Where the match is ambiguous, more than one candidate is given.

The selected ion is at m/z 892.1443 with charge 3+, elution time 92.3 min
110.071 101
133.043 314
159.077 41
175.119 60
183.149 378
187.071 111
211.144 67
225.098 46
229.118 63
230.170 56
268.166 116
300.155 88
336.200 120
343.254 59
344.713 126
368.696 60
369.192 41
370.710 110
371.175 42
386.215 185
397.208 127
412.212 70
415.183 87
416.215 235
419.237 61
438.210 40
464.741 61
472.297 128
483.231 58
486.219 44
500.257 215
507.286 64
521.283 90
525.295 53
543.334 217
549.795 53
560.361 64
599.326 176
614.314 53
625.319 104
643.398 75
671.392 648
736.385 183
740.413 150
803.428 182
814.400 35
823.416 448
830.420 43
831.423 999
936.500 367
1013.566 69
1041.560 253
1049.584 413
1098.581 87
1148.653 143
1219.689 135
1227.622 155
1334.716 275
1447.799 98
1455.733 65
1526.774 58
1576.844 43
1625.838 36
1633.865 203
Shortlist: {"(tmt)-LEAQC(cam)PIGELDAVLLSHVNPNR": "near certain, 99%"}
Modifications: a TMT 6/10/11-plex tag on the N-terminus and carbamidomethylation on C5 | Mass error: -0.0 ppm | Protein's organism: Synechococcus elongatus | Measured neutral mass: 2673.411 Da
Ion assignments:
110.071 101 imm(H)
133.043 314 imm(C(cam))
159.077 41 int. GE-CO
175.119 60 y1
183.149 378 int. PI-CO
187.071 111 int. GE
211.144 67 int. PI
225.098 46 int. SH
229.118 63 int. LD
230.170 56 cleaved tag
268.166 116 int. PIG
300.155 88 int. IGE
336.200 120 unknown
343.254 59 b1
344.713 126 unknown
368.696 60 y6(2+)
369.192 41 y3-NH3
370.710 110 unknown
371.175 42 int. C(cam)PI
386.215 185 y3
397.208 127 int. PIGE
412.212 70 y7(2+)
415.183 87 int. GELD
416.215 235 unknown
419.237 61 unknown
438.210 40 int. SHVN
464.741 61 unknown
472.297 128 b2
483.231 58 y4-NH3
486.219 44 unknown
500.257 215 y4
507.286 64 unknown
521.283 90 unknown
525.295 53 y9(2+)
543.334 217 b3
549.795 53 unknown
560.361 64 unknown
599.326 176 y5
614.314 53 unknown
625.319 104 int. PIGELD
643.398 75 a4
671.392 648 b4
736.385 183 y6
740.413 150 unknown
803.428 182 a5
814.400 35 b5-NH3
823.416 448 y7
830.420 43 unknown
831.423 999 b5
936.500 367 y8
1013.566 69 a7
1041.560 253 b7
1049.584 413 y9
1098.581 87 b8
1148.653 143 y10
1219.689 135 y11
1227.622 155 b9
1334.716 275 y12
1447.799 98 y13
1455.733 65 b11
1526.774 58 b12
1576.844 43 y14
1625.838 36 b13
1633.865 203 y15

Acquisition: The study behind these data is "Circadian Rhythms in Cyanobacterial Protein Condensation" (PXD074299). The sample derives from Synechococcus elongatus PCC 7942 = FACHB-805. The study asks how the circadian clock controls glycogen metabolism in the cyanobacterium Synechococcus elongatus PCC 7942, focusing on rhythmic condensation of glycogen synthase GlgA. Cells collected at dawn and dusk were separated into insoluble pellet and soluble supernatant fractions, and their proteomes were compared by TMT-labelled quantitative proteomics. Conditions of this sample: strain: PCC 7942; time: dawn; extract: soluble supernatant fraction. The digesting enzyme was trypsin. The measurements used Orbitrap Fusion Lumos as the mass spectrometer and HCD for fragmentation.